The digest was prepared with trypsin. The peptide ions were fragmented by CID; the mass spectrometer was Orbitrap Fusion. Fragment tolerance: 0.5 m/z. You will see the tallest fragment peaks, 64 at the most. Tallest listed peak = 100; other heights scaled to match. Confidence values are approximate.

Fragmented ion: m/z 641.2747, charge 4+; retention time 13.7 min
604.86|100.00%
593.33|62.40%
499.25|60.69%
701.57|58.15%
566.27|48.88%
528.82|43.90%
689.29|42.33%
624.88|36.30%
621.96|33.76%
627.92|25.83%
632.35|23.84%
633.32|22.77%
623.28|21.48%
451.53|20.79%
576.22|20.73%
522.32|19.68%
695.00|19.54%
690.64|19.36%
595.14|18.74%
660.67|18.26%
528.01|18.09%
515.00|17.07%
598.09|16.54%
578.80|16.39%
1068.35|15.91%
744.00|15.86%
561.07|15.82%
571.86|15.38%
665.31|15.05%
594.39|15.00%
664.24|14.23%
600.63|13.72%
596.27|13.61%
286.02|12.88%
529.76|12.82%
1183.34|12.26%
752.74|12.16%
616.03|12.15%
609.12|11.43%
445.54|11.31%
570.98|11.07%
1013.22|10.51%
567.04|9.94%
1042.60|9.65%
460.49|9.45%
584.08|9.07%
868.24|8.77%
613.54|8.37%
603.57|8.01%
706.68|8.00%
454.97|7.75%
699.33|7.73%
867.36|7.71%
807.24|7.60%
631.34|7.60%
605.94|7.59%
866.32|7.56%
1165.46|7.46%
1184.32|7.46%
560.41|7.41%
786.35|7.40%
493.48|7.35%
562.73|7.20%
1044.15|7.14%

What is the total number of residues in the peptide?
It contains 23 residues.

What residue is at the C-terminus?
Glutamate, i.e. E.

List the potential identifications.
* RERPEHGGHEGHDSDSDSDKADE	almost certain

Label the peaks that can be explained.
mz,ion
286.02,b2
499.25,b13+++
528.82,b9++
566.27,b15+++
593.33,b10++
621.96,b11++
632.35,y18+++
660.67,y12++
664.24,y6
689.29,y13++
690.64,b12++
866.32,y8
1068.35,y10
1165.46,y11-H2O
1183.34,y11
1184.32,y11 isotope